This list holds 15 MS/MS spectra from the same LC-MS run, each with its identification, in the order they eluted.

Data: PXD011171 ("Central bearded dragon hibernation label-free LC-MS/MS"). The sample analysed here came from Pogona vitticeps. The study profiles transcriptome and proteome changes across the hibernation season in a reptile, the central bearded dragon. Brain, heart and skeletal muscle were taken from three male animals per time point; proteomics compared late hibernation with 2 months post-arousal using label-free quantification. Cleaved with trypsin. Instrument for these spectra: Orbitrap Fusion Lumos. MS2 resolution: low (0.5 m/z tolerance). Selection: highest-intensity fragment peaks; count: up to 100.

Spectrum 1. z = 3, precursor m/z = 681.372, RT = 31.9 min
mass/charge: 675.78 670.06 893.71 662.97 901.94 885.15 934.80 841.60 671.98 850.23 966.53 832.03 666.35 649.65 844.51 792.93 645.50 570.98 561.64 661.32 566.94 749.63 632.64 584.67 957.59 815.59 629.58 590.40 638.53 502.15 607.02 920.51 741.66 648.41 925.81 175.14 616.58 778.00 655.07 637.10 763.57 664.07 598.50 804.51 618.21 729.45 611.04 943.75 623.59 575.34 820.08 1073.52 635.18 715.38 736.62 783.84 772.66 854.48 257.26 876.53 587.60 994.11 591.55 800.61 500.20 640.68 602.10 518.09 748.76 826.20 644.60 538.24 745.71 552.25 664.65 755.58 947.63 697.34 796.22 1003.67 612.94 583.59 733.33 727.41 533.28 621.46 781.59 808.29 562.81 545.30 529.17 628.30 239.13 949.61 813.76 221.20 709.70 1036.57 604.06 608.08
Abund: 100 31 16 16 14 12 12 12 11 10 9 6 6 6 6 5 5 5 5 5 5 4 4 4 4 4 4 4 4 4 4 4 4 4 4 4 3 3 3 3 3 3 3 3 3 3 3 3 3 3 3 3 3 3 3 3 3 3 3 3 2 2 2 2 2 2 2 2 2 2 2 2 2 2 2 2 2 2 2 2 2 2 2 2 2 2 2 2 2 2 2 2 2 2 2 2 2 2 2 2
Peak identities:
ion	m/z
y5	666.35
y7	850.23
y16^2	893.71
b16^2	885.15
b17^2	934.80
y15-NH3^2	841.60
Peptide matches:
  QQSPSPVRQSPSPVRHVR	98%
Intensity explained: 13%
Neutral mass: 2041.094 Da

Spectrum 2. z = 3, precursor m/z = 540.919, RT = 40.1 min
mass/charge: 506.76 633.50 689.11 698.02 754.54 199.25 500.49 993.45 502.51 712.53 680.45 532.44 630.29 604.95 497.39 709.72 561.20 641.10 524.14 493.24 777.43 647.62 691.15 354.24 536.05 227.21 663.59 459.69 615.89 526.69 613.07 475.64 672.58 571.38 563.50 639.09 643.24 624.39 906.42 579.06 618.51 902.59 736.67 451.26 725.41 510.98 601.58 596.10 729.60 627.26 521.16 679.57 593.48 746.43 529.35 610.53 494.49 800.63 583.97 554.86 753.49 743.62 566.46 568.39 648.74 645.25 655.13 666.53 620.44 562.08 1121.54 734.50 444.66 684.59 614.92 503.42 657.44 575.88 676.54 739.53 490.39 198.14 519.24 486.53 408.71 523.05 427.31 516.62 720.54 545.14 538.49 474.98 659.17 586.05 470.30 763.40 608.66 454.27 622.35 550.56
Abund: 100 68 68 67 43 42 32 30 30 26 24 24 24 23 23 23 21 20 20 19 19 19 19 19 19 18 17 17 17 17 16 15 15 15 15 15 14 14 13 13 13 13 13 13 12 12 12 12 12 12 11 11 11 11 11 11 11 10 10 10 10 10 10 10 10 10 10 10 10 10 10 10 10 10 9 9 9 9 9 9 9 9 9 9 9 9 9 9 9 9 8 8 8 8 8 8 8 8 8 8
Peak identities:
ion	m/z
y4	493.24
y5	630.29
y6	777.43
y7	906.42
y8	993.45
y8^2	497.39
y10	1121.54
y11^2	604.95
y12^2	633.50
y13^2	698.02
y14^2	754.54
b2	227.21
a2	199.25
Peptide matches:
  ILEGSGASEFHC[+57.0215]SAR	99%
Intensity explained: 24%
Neutral mass: 1619.735 Da

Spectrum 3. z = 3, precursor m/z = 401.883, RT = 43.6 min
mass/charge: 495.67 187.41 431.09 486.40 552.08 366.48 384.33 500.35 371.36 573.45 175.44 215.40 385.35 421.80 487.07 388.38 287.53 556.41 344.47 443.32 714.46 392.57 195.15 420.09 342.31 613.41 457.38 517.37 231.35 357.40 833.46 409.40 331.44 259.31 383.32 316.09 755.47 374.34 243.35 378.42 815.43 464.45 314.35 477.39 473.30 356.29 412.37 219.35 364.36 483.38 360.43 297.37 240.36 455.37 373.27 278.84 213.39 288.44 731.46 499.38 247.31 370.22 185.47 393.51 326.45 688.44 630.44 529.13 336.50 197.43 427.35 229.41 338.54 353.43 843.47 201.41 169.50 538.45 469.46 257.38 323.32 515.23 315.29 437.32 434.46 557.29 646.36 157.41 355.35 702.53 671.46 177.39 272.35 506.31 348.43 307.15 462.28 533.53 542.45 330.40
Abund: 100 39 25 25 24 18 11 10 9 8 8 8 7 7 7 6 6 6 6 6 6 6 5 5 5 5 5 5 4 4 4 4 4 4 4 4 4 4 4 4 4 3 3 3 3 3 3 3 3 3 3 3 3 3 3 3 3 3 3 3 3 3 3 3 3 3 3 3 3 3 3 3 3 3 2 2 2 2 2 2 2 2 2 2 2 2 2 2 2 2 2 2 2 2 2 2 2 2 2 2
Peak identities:
ion	m/z
y2	331.44
y3	388.38
y6^2	366.48
y7^2	431.09
y8^2	495.67
y9^2	552.08
b2	215.40
y3-NH3	371.36
y4-NH3	500.35
y8-H2O^2	486.40
a2	187.41
Peptide matches:
  TLEETLEGRR	99%
Intensity explained: 46%
Neutral mass: 1202.627 Da

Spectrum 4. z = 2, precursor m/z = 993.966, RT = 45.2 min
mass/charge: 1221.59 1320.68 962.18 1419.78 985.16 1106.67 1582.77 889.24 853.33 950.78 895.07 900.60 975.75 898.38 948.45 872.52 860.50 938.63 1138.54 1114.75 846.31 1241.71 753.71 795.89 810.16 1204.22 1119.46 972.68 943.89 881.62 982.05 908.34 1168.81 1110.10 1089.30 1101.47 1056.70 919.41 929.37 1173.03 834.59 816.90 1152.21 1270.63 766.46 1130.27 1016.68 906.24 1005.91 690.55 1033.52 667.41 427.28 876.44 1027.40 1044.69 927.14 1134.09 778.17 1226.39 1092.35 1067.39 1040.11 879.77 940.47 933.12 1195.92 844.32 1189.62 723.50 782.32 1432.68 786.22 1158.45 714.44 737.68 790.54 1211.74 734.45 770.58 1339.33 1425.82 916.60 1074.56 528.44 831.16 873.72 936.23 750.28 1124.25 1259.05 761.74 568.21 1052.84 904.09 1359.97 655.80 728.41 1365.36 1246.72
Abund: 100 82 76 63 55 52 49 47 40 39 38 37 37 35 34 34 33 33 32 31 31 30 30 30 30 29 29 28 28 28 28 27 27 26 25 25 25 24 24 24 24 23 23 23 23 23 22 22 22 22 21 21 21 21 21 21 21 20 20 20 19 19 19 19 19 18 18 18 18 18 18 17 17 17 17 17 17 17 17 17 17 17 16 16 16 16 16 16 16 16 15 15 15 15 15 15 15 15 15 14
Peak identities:
ion	m/z
y10	1106.67
y11	1221.59
y12	1320.68
y13	1419.78
y14	1582.77
b4	568.21
b5	667.41
b6	766.46
b12	1425.82
precursor-H2O^2	985.16
Peptide matches:
  M[+15.9949]EKYVVDSETVQANMAR	90%
Intensity explained: 18%
Neutral mass: 1985.917 Da

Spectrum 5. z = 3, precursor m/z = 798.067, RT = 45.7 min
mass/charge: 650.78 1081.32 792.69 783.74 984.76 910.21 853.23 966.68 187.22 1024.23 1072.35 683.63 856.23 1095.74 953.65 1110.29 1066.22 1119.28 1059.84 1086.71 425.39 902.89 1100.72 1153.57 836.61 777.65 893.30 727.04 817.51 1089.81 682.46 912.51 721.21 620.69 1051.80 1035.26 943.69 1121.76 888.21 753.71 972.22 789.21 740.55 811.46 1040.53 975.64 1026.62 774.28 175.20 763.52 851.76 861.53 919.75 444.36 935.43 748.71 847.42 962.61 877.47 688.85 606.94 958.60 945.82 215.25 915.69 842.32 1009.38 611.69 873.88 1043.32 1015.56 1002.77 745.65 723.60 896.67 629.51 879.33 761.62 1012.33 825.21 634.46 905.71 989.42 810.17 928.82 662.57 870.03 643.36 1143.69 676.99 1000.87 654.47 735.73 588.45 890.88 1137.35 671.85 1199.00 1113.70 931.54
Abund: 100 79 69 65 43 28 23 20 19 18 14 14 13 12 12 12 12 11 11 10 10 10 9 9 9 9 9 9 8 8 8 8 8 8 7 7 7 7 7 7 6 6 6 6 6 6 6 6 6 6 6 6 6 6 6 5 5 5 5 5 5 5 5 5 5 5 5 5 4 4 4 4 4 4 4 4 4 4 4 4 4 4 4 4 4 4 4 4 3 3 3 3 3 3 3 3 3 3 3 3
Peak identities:
ion	m/z
y1	175.20
y3	425.39
y6	682.46
y7	811.46
y8	912.51
y9	1040.53
y10	1153.57
y15^2	861.53
y17^3	650.78
y19^2	1089.81
y19^3	727.04
b2	215.25
b4	444.36
b9	1026.62
b15^2	856.23
b18^2	984.76
b19^2	1066.22
b20-H2O^2	1100.72
a2	187.22
Peptide matches:
  TINDLNAQRGRLQTEAGEYSR	99%
Intensity explained: 28%
Neutral mass: 2391.179 Da

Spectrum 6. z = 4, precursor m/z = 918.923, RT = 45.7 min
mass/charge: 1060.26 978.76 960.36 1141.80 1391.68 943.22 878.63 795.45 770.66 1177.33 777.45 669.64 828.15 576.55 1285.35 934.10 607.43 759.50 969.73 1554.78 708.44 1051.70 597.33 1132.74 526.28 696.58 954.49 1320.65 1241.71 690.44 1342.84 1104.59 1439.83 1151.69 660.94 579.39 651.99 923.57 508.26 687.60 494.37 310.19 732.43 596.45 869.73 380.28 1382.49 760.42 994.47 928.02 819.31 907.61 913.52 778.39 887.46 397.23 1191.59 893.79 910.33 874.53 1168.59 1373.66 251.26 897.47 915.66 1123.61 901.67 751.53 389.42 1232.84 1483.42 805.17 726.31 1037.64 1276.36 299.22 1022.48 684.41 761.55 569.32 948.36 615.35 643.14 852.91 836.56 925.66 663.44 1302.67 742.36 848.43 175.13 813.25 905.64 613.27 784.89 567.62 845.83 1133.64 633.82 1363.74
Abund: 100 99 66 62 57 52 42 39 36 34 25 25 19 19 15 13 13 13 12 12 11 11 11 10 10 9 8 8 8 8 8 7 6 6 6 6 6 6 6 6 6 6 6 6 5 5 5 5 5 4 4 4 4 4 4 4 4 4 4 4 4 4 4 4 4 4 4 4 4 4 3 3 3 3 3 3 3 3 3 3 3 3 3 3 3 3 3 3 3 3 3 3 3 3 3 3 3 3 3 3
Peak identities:
ion	m/z
y1	175.13
y4	596.45
y8	1037.64
y9	1151.69
y9^2	576.55
y11^2	669.64
y13^2	770.66
y15^2	878.63
y16^2	943.22
y17^2	978.76
y18^2	1060.26
y19^2	1141.80
y20^2	1177.33
y21^2	1241.71
y22^2	1285.35
y23^2	1342.84
y25^2	1439.83
y25^3	960.36
y26^2	1483.42
b2	251.26
b3	380.28
b4	494.37
b5	607.43
b6	708.44
b7	795.45
b10	1104.59
b11	1191.59
b12	1320.65
b13	1391.68
b13^2	696.58
b14	1554.78
y16-H2O^2	934.10
y17-H2O^2	969.73
y19-H2O^2	1132.74
b6-H2O	690.44
b7-H2O	777.45
b8-H2O	874.53
b12-H2O	1302.67
b13-H2O	1373.66
a13	1363.74
y14^2 or y21^3	828.15
y25-H2O^3 or y25-NH3^3	954.49
Peptide matches:
  HLENITSPPDSEAYYAETDSDADNIAQEKHRR	99%
Intensity explained: 78%
Neutral mass: 3671.663 Da

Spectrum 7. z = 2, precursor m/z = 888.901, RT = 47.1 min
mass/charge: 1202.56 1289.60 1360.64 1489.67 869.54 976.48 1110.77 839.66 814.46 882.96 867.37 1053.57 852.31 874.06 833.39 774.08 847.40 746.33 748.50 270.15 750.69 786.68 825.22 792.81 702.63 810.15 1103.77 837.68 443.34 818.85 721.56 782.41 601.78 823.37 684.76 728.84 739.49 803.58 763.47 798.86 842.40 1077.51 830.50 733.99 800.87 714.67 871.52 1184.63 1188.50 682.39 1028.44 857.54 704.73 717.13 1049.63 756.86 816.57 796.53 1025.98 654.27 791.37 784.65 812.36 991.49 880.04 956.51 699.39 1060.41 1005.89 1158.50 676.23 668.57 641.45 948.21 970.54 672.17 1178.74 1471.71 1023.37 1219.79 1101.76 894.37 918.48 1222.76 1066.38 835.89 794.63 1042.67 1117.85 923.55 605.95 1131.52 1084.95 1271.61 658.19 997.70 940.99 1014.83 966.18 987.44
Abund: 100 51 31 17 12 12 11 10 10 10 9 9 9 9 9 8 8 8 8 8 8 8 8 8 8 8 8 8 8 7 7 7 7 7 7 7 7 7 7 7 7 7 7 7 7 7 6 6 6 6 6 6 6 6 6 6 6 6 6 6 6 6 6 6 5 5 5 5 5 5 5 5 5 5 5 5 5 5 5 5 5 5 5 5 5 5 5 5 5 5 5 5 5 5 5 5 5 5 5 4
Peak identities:
ion	m/z
y5	641.45
y8	976.48
y10	1202.56
y11	1289.60
y12	1360.64
y13	1489.67
y10-H2O	1184.63
y11-H2O	1271.61
y13-H2O	1471.71
b3-H2O	270.15
b7-H2O	654.27
Peptide matches:
  TSVEASPESTFEYSSR	99%
Intensity explained: 30%
Neutral mass: 1775.787 Da

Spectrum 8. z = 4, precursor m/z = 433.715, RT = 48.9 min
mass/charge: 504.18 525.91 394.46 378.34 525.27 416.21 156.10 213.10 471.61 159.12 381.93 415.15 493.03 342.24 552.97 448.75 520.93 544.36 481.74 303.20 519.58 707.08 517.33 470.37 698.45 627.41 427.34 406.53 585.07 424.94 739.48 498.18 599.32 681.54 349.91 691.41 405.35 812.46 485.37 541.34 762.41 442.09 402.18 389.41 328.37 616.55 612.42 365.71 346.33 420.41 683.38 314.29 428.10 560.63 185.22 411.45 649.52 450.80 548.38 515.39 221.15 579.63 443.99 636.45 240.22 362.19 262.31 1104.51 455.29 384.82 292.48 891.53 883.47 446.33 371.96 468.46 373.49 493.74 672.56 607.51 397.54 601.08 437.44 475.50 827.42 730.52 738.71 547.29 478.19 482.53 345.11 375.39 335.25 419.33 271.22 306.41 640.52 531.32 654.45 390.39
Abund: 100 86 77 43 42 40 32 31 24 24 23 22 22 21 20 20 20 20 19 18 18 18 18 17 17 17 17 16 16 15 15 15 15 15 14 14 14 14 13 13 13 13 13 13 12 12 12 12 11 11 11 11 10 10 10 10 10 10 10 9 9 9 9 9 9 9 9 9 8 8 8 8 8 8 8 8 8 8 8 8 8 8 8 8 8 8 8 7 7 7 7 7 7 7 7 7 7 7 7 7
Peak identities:
ion	m/z
y1	156.10
y2	303.20
y3	416.21
y4	544.36
y5	691.41
y5^2	346.33
y6	762.41
y6^2	381.93
y7	891.53
y8^2	481.74
y9^2	517.33
y10	1104.51
y10^2	552.97
y12^2	681.54
y14^3	525.27
b2	159.12
y12-H2O^2	672.56
Peptide matches:
  SAPDEKAAAEAM[+15.9949]KIFH	99%
Intensity explained: 22%
Neutral mass: 1730.831 Da

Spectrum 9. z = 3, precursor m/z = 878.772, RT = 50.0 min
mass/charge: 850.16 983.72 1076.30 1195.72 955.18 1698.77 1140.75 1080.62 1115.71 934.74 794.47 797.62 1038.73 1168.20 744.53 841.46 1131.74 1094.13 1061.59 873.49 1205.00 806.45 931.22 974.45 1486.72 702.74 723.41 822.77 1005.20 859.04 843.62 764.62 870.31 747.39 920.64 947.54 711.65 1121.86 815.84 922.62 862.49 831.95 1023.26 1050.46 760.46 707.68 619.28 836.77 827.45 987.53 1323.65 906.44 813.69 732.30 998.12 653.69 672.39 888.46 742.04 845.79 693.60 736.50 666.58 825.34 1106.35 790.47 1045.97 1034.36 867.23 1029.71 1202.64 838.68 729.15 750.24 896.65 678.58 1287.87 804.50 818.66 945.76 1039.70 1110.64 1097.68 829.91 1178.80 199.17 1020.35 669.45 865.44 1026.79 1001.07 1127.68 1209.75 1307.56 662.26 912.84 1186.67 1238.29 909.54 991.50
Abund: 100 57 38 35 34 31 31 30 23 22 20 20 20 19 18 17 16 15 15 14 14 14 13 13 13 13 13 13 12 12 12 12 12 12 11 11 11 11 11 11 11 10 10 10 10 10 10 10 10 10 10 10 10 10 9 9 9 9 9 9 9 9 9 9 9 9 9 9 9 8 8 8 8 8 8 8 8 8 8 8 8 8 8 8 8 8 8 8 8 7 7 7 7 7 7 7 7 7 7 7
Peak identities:
ion	m/z
y5	723.41
y6	794.47
y7	922.62
y9	1080.62
y10	1195.72
y11	1323.65
y11^2	662.26
y12	1486.72
y14	1698.77
y14^2	850.16
y15^2	906.44
y16^2	955.18
y17^2	983.72
y19^2	1076.30
y20^2	1140.75
b6	669.45
y18-H2O^2	1038.73
b18-H2O^2	947.54
b19-H2O^2	998.12
a2	199.17
b15-H2O^2 or y21-H2O^3	797.62
b15^2 or b8-NH3	806.45
Peptide matches:
  ILQEGQGPLPDYQDGTKATFHYR	99%
Intensity explained: 40%
Neutral mass: 2633.294 Da

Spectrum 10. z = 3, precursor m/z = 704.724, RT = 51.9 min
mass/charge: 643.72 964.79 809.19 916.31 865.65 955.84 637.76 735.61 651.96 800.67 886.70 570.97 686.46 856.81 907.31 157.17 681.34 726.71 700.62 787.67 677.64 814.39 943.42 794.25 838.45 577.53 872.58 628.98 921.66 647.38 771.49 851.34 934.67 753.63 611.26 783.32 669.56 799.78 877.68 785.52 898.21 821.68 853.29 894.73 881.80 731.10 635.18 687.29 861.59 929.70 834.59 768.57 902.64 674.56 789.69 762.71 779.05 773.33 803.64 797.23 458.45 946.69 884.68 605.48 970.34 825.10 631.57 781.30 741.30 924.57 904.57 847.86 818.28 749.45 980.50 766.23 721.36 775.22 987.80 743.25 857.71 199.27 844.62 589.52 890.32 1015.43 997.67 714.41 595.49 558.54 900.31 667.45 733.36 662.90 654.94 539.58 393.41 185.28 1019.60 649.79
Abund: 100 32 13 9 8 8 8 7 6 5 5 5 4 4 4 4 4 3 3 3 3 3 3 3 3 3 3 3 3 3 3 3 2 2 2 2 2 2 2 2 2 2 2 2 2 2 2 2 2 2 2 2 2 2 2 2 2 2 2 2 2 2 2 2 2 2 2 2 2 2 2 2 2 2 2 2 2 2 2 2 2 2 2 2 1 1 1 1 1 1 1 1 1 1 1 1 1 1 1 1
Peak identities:
ion	m/z
y7	785.52
y10^2	570.97
y13^2	735.61
y14^2	809.19
y15^2	865.65
y16^2	916.31
y17^2	964.79
y17^3	643.72
y17-H2O^2 or y17-NH3^2	955.84
Peptide matches:
  AIPTLFVTEPEERRGAAVR	99%
Intensity explained: 47%
Neutral mass: 2111.150 Da

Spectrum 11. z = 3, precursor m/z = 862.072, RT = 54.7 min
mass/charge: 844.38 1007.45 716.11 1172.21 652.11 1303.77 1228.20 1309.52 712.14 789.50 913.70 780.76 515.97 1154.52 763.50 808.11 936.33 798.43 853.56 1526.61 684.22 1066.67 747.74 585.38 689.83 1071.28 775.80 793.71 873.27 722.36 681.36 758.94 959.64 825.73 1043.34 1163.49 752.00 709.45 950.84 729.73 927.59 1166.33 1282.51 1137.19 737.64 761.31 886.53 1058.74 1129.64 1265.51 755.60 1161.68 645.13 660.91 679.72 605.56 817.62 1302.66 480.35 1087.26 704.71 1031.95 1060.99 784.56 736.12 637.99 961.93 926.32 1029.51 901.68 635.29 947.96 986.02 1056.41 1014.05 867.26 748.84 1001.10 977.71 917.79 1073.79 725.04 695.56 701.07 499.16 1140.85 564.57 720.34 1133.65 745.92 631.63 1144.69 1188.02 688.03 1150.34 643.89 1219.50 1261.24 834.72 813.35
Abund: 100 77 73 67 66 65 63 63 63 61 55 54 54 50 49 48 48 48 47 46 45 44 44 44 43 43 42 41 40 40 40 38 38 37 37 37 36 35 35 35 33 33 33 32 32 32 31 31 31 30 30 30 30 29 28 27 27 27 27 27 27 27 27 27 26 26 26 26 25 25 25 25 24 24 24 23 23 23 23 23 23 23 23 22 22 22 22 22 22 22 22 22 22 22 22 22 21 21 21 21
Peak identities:
ion	m/z
y5	684.22
y6	844.38
y7	1007.45
y8	1154.52
y9	1282.51
y11	1526.61
y12^2	813.35
y19^2	1172.21
b9	959.64
b9^2	480.35
b12	1302.66
b12^2	652.11
b13^2	716.11
b14^2	789.50
y4 or b11-H2O^2	585.38
b20^2 or y20-H2O^2	1219.50
Peptide matches:
  KLGGQRFTAVEDQFYC[+57.0215]VDC[+57.0215]YK	99%
Intensity explained: 23%
Neutral mass: 2583.194 Da

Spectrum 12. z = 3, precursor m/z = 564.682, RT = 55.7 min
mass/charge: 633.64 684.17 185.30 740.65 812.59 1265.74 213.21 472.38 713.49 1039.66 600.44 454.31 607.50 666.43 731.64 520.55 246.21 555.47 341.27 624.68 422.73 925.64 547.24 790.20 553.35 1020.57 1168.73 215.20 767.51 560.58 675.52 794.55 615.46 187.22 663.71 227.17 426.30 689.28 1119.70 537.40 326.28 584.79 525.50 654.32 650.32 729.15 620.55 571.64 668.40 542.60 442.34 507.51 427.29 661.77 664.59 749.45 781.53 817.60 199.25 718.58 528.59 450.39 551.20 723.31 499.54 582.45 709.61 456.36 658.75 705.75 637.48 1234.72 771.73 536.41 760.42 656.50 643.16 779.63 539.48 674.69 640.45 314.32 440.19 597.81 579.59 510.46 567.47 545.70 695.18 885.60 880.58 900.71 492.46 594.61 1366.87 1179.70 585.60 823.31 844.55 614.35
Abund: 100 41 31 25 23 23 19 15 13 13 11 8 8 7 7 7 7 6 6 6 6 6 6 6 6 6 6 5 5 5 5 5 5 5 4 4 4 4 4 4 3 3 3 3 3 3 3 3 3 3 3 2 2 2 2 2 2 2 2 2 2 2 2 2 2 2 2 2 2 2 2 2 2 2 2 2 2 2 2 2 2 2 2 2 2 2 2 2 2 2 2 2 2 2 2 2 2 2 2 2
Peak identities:
ion	m/z
y2	246.21
y4	472.38
y5	600.44
y6	713.49
y7	812.59
y8	925.64
y9	1039.66
y9^2	520.55
y10	1168.73
y11	1265.74
y11^2	633.64
y12	1366.87
y12^2	684.17
y13^2	740.65
y14^2	790.20
b2	213.21
b3	326.28
b7	767.51
b8	880.58
y5-H2O	582.45
y7-H2O	794.55
b7-H2O	749.45
a2	185.30
y4-H2O or y8-H2O^2	454.31
Peptide matches:
  IVITPENIVLKPEVK	99%
Intensity explained: 62%
Neutral mass: 1691.024 Da

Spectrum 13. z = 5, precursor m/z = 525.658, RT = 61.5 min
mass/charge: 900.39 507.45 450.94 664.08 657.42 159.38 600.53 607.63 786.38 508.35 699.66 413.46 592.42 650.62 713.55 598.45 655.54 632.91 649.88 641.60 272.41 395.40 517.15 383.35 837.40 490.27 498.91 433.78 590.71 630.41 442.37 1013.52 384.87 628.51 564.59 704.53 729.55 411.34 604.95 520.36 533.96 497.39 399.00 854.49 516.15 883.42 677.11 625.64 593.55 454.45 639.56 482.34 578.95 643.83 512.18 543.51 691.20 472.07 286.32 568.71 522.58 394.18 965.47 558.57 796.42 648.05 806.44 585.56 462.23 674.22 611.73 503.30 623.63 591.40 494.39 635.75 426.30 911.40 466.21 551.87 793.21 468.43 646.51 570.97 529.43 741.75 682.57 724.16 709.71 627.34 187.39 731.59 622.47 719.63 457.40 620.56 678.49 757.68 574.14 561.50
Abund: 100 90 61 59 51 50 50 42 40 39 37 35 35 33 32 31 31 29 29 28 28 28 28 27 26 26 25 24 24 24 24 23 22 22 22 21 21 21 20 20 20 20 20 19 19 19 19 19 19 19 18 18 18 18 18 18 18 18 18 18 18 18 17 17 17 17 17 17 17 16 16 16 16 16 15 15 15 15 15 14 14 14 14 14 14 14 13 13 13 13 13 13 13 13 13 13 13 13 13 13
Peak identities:
ion	m/z
y5	657.42
y6	786.38
y7	900.39
y7^2	450.94
y8	1013.52
y8^2	507.45
y9^2	600.53
y10^2	649.88
b7	837.40
b8	965.47
b9^2	533.96
b10^2	607.63
b11^2	664.08
b12^2	713.55
b13^2	806.44
y7-NH3	883.42
b10-H2O^2	598.45
Peptide matches:
  GIWHNNDKTFLVWINEEDHTR	99%
Intensity explained: 30%
Neutral mass: 2623.254 Da

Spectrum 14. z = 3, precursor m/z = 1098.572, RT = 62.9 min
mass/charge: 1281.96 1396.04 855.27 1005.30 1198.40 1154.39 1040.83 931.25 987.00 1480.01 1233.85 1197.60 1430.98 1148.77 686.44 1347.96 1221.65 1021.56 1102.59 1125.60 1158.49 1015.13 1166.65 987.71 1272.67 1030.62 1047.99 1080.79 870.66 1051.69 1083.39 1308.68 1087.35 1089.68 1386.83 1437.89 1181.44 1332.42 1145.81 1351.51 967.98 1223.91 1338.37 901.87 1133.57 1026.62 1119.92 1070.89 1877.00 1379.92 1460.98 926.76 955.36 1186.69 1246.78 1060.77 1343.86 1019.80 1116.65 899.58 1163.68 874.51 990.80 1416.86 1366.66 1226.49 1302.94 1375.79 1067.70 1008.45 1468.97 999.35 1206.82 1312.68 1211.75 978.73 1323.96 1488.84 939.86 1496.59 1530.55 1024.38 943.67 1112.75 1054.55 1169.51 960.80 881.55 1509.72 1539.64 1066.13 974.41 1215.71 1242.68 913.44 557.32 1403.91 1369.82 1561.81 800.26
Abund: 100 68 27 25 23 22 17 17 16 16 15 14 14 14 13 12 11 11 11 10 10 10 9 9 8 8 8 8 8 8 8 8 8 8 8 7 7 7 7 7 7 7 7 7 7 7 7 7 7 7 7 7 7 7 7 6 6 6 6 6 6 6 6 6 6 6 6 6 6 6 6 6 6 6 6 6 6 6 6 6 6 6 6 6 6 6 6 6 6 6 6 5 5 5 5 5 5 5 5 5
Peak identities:
ion	m/z
y4	557.32
y5	686.44
y9	1116.65
y12	1430.98
y18^2	1005.30
y19^2	1040.83
y21^2	1125.60
y22^2	1154.39
y25^2	1281.96
y25^3	855.27
y27^2	1396.04
y27^3	931.25
y29^2	1480.01
y29^3	987.00
y30^2	1530.55
b10	987.71
b23^2	1089.68
y25-H2O^2	1272.67
b11-H2O	1026.62
b23-H2O^2	1080.79
y23^2 or b13-NH3	1197.60
Peptide matches:
  FSTPAPMPASGGLAPTVLAPRSATTLDEPVWR	99%
Intensity explained: 43%
Neutral mass: 3292.694 Da

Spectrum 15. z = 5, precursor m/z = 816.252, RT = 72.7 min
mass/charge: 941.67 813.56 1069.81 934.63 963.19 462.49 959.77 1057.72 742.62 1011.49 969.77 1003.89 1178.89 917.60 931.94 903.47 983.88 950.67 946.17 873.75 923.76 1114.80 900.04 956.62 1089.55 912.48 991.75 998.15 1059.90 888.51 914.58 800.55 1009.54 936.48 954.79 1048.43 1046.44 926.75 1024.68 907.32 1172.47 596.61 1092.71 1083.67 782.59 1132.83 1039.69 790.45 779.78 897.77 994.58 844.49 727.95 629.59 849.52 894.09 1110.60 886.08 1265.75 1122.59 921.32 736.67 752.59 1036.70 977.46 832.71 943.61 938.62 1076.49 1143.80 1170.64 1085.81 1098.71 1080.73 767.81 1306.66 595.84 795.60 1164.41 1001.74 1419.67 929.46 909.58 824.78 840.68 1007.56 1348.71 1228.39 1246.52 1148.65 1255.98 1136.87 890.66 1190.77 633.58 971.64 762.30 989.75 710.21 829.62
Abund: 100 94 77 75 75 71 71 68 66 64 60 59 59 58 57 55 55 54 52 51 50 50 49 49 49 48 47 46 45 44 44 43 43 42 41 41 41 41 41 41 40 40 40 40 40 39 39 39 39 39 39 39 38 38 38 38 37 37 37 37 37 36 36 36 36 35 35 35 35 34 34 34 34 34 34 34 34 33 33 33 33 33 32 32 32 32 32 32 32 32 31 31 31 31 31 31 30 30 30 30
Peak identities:
ion	m/z
y5	629.59
y6	742.62
y7	813.56
y8	941.67
y9	1069.81
y11	1255.98
b10	1011.49
b18^2	950.67
b21^2	1114.80
b22^2	1178.89
Peptide matches:
  AC[+57.0215]GVSRPIVAC[+57.0215]SITIKEGSQLKPQIQSVQQAIERLLV	90%
Intensity explained: 15%
Neutral mass: 4076.224 Da